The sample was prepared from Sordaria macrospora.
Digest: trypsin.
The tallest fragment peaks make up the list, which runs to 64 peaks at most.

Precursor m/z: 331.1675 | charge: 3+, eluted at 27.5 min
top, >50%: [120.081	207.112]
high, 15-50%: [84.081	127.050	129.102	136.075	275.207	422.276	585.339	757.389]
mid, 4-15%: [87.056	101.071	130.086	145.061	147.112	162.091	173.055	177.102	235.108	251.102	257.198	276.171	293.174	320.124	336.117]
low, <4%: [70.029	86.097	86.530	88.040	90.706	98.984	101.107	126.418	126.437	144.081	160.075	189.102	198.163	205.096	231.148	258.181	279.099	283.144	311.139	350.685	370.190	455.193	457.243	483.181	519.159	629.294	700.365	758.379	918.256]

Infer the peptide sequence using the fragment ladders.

The precursor ion (m/z 331.1675, charge 3+) has a neutral mass of 990.481 Da.

The y ions, taken from the C-terminus, build up from water plus a proton (19.018):
y1 147.112: +128.094 = K
y2 275.207: +128.095 = K
y3 422.276: +147.069 = F
y4 585.339: +163.063 = Y
y5 700.365: +115.026 = D
y6 757.389: +57.024 = G
Final y -> MH+: 234.10 = maybe A + Y, or F + S, or H + P; order not shown

From these steps alone: <234.10>GDYFKK.

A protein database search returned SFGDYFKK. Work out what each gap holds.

- SF: calculated 234.100, observed 234.10
The whole peptide comes to 990.481 Da, against 990.481 measured.

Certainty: high, 99%
Peak assignments: y(1) (147.112), y(2) (275.207), y(3) (422.276), y(4) (585.339), y(4)(2+) (293.174), y(5) (700.365), y(5)(2+) (350.685), y(6) (757.389), b(2) (235.108), y(1)-H2O (129.102), y(1)-NH3 (130.086), y(2)-H2O (257.198), y(2)-NH3 (258.181), y(6)-H2O(2+) (370.190), a(2) (207.112), int(GD-CO) (145.061), int(GD) (173.055), int(FG-CO) (177.102), int(FG) (205.096), int(DY-CO) (251.102), int(FK) (276.171), int(DY) (279.099), int(YF-CO) (283.144), int(YF) (311.139), int(FGD) (320.124), int(GDY) (336.117), immonium K-NH3 (84.081), immonium D (88.040), immonium K (101.107), immonium F (120.081), immonium Y (136.075)